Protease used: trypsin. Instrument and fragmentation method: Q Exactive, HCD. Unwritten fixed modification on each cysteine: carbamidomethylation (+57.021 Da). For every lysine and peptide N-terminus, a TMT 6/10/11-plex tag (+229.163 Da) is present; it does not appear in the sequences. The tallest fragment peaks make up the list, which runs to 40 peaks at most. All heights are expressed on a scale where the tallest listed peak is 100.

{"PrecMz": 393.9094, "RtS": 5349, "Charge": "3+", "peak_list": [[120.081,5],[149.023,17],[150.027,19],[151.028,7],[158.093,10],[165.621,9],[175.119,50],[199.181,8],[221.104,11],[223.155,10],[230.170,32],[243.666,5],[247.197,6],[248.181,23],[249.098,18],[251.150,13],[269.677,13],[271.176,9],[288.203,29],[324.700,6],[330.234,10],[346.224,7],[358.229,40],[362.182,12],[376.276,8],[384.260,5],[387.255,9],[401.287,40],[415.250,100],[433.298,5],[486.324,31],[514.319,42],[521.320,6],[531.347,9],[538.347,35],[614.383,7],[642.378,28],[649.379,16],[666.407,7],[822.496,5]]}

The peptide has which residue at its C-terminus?
Arginine, symbol R.

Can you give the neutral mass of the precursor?
1178.706 Da, found by subtracting 1.00728 from the m/z and multiplying the difference by 3.

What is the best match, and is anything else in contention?
QGVQHLLR (prob. 0.99)

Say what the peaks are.
- 158.093: y1-NH3
- 175.119: y1
- 223.155: internal HL-CO
- 230.170: tag ion
- 251.150: internal HL
- 269.677: y4 2+
- 271.176: y2-NH3
- 288.203: y2
- 330.234: a1
- 358.229: b1
- 384.260: y3-NH3
- 387.255: a2
- 401.287: y3
- 415.250: b2
- 486.324: a3
- 514.319: b3
- 521.320: y4-NH3
- 538.347: y4
- 614.383: a4
- 642.378: b4
- 649.379: y5-NH3
- 666.407: y5
- 822.496: y7

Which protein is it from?
Unconventional myosin-If (MYO1F, O00160), residues 651 to 658.

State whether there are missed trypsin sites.
It has none.

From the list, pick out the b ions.
b1, b2, b3 and b4.